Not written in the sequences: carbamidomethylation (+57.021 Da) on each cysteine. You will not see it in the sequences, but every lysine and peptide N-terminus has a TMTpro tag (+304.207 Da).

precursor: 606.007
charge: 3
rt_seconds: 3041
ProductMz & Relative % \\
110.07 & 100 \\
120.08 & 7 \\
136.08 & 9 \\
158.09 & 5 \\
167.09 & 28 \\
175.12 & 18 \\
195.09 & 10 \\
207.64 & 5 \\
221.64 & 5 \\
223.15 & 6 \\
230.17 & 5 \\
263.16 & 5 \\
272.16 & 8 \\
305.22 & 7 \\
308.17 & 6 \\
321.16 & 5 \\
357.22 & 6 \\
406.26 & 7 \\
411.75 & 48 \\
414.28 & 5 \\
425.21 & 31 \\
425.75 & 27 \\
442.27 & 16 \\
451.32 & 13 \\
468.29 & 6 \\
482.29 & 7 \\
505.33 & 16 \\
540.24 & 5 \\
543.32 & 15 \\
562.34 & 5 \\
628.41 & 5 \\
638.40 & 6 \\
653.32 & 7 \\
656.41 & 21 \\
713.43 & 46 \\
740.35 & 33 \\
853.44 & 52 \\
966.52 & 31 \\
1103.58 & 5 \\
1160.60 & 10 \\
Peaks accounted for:
imm H	110.07
imm Y	136.08
y1-NH3+	158.09
GH-CO internal	167.09
y1+	175.12
GH internal	195.09
b1++	221.64
b2-H2O++	263.16
b2++	272.16
cleaved tag	305.22
LGH internal	308.17
y2-NH3+	321.16
b4++	357.22
a1+	414.28
y3+	425.21
b5++	425.75
b1+	442.27
b6++	482.29
y4+	540.24
b2+	543.32
a3+	628.41
b3-H2O+	638.40
y5+	653.32
b3+	656.41
b4+	713.43
y6+	740.35
y7+	853.44
y8+	966.52
y9+	1103.58
y10+	1160.60
Assignment: HTLGHLLSLDSYR
Certainty: 99%
Could also be: -
Modified residues: only the fixed ones | Matched intensity: 82% | Bond coverage: 11 of 12 | Protein match: Procollagen-lysine,2-oxoglutarate 5-dioxygenase 1 (PLOD1, Q02809) | Location: 500-512 | Protein's organism: Homo sapiens | Measured neutral mass: 1814.999 Da

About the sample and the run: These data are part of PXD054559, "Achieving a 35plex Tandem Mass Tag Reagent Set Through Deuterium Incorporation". The analysed material came from Homo sapiens. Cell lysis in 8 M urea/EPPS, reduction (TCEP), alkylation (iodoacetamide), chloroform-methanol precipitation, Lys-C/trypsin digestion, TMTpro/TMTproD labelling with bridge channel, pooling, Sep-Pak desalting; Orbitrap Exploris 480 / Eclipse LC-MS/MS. Conditions of this sample: material: cells. Proteolytic enzyme: trypsin. Fragmentation | HCD.